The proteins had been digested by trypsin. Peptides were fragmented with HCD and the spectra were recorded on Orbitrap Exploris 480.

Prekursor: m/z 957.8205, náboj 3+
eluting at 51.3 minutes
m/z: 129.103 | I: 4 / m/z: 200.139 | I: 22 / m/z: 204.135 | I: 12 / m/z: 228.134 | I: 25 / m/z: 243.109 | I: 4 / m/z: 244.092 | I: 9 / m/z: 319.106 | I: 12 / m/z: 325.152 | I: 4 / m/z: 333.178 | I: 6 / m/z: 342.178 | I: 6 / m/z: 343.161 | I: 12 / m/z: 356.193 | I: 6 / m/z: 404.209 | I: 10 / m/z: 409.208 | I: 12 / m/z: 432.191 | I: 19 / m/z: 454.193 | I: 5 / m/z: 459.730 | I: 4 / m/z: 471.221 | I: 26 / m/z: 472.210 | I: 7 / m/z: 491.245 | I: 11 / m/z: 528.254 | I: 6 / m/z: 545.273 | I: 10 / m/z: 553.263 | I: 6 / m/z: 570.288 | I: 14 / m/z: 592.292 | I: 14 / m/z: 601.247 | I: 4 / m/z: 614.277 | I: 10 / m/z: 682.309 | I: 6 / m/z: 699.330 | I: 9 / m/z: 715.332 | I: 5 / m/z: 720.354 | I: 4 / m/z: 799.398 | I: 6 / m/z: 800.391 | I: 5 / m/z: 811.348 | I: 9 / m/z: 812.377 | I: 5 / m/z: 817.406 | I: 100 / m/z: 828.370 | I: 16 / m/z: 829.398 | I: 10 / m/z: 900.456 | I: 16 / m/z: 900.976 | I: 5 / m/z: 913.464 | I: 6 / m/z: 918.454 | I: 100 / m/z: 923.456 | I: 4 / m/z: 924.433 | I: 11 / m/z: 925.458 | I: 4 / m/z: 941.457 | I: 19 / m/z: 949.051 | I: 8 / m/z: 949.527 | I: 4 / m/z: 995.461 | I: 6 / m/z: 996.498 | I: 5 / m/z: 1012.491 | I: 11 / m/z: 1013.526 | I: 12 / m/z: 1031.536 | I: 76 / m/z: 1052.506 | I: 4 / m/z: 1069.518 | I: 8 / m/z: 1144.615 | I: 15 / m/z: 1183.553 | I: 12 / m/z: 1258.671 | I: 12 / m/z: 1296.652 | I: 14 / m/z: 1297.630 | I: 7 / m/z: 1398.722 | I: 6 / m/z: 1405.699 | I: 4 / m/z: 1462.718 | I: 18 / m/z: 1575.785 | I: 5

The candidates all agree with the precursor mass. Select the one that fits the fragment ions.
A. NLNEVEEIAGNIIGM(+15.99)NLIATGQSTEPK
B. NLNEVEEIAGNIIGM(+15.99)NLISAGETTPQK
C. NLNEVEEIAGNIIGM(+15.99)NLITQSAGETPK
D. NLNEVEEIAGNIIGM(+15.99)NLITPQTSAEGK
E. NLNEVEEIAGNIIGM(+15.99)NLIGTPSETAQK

The answer is D, NLNEVEEIAGNIIGM(+15.99)NLITPQTSAEGK. Number of matched b and y ions: 19 for A, 19 for B, 21 for C, 27 for D and 19 for E.

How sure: confident, 99%
Explained peaks:
mz,ion
129.103,y1-H2O
200.139,a2
204.135,y2
228.134,b2
243.109,internal AGN
244.092,internal NE
319.106,internal GM(+15.99)N
325.152,b3-NH3
333.178,y3
342.178,b3
343.161,internal NEV
356.193,internal IAGN
404.209,y4
409.208,y8(2+)
432.191,internal IGM(+15.99)N
454.193,b4-NH3
459.730,y9(2+)
471.221,b4
491.245,y5
553.263,b5-NH3
570.288,b5
592.292,y6
614.277,internal PQTSAE
682.309,b6-NH3
699.330,b6
720.354,y7
799.398,y8-H2O
811.348,b7-NH3
817.406,y8
828.370,b7
913.464,a8
918.454,y9
923.456,b8-H2O
924.433,b8-NH3
941.457,b8
995.461,b9-NH3
1012.491,b9
1013.526,y10-H2O
1031.536,y10
1069.518,b10
1144.615,y11
1183.553,b11
1258.671,y12
1296.652,b12
1398.722,y14-CH4SO
1405.699,y13
1462.718,y14
1575.785,y15